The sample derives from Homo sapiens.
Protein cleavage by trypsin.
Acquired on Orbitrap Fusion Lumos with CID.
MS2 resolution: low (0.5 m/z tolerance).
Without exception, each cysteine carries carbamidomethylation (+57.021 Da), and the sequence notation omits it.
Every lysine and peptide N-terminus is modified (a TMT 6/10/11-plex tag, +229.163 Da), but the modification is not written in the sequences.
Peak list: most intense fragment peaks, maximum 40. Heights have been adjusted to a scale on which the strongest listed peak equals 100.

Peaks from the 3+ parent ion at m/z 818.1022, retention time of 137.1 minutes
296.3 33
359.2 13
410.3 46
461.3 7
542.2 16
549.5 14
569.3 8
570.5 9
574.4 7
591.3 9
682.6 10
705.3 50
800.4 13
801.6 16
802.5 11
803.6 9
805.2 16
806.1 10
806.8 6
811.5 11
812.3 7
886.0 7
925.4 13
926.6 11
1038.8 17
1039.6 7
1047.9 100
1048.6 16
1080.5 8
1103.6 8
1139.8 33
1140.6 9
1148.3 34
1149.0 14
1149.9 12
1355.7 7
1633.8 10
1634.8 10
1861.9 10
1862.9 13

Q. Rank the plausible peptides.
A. EPLLENLTSEYDLDLFRR
Certainty: confident
Also possible: none

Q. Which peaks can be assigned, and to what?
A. 296.3 is y4^2+ | 410.3 is y6^2+ | 549.5 is y8^2+ | 886.0 is y14^2+ | 1047.9 is y17^2+ | 359.2 is b1 | 569.3 is b3 | 682.6 is b4 | 811.5 is b5 | 925.4 is b6 | 570.5 is b8^2+ | 1355.7 is b10 | 1633.8 is b12 | 1861.9 is b14 | 1139.8 is b17^2+ | 461.3 is y3-NH3 | 574.4 is y4-NH3 | 1080.5 is y8-NH3 | 542.2 is y13-H2O^3+ or y13-NH3^3+ | 591.3 is y4 or y14^3+ | 1038.8 is y17-H2O^2+ or b7 | 1634.8 is b12 M+1 | 1862.9 is b14 M+1

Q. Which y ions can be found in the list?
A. y4, y6, y8, y14 and y17.

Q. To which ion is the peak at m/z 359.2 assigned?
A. At m/z 359.2: b1, corresponding to the first residue (E), charge 1+.

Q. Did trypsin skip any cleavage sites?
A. Missed cleavage count: 1; located after R17.